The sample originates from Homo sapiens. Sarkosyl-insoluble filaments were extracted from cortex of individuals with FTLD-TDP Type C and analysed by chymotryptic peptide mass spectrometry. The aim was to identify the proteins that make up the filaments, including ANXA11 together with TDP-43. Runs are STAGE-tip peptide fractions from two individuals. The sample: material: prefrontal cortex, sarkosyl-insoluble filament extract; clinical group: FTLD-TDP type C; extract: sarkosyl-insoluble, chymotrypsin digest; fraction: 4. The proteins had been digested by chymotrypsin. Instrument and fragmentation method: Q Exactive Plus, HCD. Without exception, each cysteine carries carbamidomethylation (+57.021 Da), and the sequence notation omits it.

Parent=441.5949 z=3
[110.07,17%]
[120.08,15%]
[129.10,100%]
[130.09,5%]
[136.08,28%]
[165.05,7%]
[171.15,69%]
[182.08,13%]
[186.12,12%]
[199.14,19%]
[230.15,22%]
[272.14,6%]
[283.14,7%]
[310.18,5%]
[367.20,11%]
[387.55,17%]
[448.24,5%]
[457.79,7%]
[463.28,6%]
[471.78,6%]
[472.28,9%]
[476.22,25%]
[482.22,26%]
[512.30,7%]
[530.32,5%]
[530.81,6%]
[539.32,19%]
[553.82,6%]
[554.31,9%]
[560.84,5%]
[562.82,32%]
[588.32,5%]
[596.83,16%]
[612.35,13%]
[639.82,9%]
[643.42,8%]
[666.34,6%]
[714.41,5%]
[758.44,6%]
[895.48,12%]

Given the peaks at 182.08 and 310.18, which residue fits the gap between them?
gap=128.10; residue=lysine (K); residue mass=128.09

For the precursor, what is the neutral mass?
Subtract 1.00728 from the m/z and multiply the result by 3: 1321.763 Da.

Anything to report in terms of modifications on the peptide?
Yes. Modification list: deamidation on N9.

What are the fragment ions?
136.08 [immonium Y], 171.15 [a_2], 182.08 [y_1], 186.12 [int GK], 199.14 [b_2], 230.15 [int TK], 310.18 [y_2], 367.20 [y_3], 448.24 [y_8²⁺], 482.22 [y_4], 512.30 [y_9²⁺], 553.82 [y_10-H2O²⁺], 554.31 [y_10-NH3²⁺], 562.82 [y_10²⁺], 612.35 [y_11²⁺], 666.34 [y_6], 895.48 [y_8]

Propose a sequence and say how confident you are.
VVTKTKAIN[Deamidated]GKY
Estimated probability: 0.99